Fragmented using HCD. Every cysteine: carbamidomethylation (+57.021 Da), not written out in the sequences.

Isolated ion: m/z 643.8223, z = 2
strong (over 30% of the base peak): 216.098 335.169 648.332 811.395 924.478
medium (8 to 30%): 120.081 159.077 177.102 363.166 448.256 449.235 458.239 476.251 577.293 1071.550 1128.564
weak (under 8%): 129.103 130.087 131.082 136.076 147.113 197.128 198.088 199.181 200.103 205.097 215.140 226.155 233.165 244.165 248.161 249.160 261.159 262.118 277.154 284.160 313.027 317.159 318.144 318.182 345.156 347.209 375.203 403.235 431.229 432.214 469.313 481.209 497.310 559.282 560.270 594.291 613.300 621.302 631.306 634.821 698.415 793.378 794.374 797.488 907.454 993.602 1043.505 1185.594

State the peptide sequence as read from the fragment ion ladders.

The neutral mass is 1285.630 Da for the 2+ precursor at m/z 643.8223.

The y-ion series, read from the C-terminus, with a start of 19.018 (water plus a proton):
y1 147.113: +128.095 = K
y2 248.161: +101.048 = T
y4 449.235: +201.074 = a gap (could be N + S, in either order)
y5 577.293: +128.058 = Q
y6 648.332: +71.039 = A
y7 811.395: +163.063 = Y
y8 924.478: +113.083 = L/I
y9 1071.550: +147.072 = F
y10 1128.564: +57.014 = G
y11 1185.594: +57.030 = G
Beyond the last y ion, up to the whole peptide (MH+): 101.04 = T

From a start of one proton (1.007), the b ions read from the N-terminal end:
b2 159.077: +158.070 = a gap (could be A + S, or G + T, in either order)
b3 216.098: +57.021 = G
b4 363.166: +147.068 = F
b5 476.251: +113.085 = L/I

What the steps support is TGGFLYAQ{201.074}TK; they leave the rest open. Each L may be isoleucine.

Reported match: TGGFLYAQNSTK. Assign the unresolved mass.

The gap of 201.074 is NS, calculated 201.075.
Calculated mass 1285.630 Da; observed 1285.630 Da.

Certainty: near certain
Fragment assignments:
mz,ion
120.081,imm(F)
129.103,y1-H2O
130.087,y1-NH3
131.082,a2
136.076,imm(Y)
147.113,y1
159.077,b2
177.102,int(GF-CO)
198.088,b3-H2O
200.103,int(AQ)
205.097,int(GF)
216.098,b3
233.165,int(FL-CO)
248.161,y2
249.160,int(LY-CO)
261.159,int(FL)
262.118,int(GGF)
277.154,int(LY)
318.182,int(GFL)
335.169,a4
345.156,b4-H2O
363.166,b4
375.203,int(GGFL)
431.229,y4-H2O
448.256,a5
449.235,y4
458.239,b5-H2O
476.251,b5
559.282,y5-H2O
560.270,y5-NH3
577.293,y5
621.302,b6-H2O
631.306,y6-NH3
634.821,p-H2O^2
648.332,y6
793.378,y7-H2O
794.374,y7-NH3
811.395,y7
907.454,y8-NH3
924.478,y8
1071.550,y9
1128.564,y10
1185.594,y11